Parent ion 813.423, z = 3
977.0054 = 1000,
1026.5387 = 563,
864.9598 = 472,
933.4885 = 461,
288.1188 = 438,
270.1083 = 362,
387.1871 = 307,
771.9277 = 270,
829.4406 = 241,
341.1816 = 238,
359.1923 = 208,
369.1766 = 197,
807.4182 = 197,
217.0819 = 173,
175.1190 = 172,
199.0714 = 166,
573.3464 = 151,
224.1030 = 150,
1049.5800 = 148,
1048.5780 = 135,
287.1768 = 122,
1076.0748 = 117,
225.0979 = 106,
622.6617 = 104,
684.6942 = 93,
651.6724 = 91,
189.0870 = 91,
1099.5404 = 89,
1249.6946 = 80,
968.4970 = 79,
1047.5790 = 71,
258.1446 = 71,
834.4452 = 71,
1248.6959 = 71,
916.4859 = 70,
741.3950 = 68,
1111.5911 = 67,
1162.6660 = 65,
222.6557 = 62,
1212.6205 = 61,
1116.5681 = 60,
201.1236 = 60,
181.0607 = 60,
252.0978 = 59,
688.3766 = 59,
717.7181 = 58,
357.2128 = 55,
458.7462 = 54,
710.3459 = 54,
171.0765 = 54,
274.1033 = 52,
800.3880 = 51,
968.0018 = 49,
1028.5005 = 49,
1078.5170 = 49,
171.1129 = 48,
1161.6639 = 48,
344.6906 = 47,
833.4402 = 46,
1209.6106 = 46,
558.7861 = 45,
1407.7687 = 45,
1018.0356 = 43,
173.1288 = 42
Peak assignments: 171.1129 AV internal, 173.1288 SL-CO internal, 175.1190 y1, 189.0870 a2, 199.0714 b2-H2O, 201.1236 SL internal, 217.0819 b2, 222.6557 y3++, 225.0979 SH internal, 258.1446 SAV internal, 270.1083 b3-H2O, 274.1033 ADS internal, 287.1768 y4++, 288.1188 b3, 344.6906 y5++, 357.2128 SAVV internal, 359.1923 a4, 369.1766 b4-H2O, 387.1871 b4, 458.7462 y7++, 558.7861 y9++, 573.3464 y4, 688.3766 y5, 710.3459 b7, 717.7181 y19+++, 741.3950 y20+++, 771.9277 y13++, 800.3880 y6-NH3, 807.4182 precursor-H2O+++, 829.4406 y14++, 864.9598 y15++, 916.4859 y7, 933.4885 y16++, 968.0018 y17-H2O++, 968.4970 y17-NH3++, 977.0054 y17++, 1018.0356 y18-NH3++, 1026.5387 y18++, 1028.5005 y8-NH3, 1076.0748 y19++, 1078.5170 b11-H2O, 1099.5404 y9-NH3, 1111.5911 y20++, 1116.5681 y9, 1209.6106 b12, 1212.6205 y10-NH3
Potential peptides: {"ESAVVSHADSLLLAEVEDEIRR": "near certain"}
Modifications: none
Elemental formula: C103H172N30O38
Calculated mass: 2437.2449 Da
Matched intensity: 82%
Backbone bonds with an ion: 15 of 21
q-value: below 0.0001
From protein: Trans-1,2-dihydrobenzene-1,2-diol dehydrogenase (dhdh.2, A0A8P4K8B3)
Order taken from the database: E1-S2, S10-L12, A14-E15, V16-E17, I20-R21

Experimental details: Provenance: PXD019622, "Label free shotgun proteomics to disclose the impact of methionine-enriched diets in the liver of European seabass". Sample: Dicentrarchus labrax. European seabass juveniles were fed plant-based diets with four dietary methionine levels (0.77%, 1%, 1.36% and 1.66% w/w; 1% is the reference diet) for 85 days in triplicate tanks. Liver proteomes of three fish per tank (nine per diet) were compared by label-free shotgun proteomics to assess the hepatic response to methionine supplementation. Peptides were produced with trypsin as the protease. Spectrometer: Q Exactive.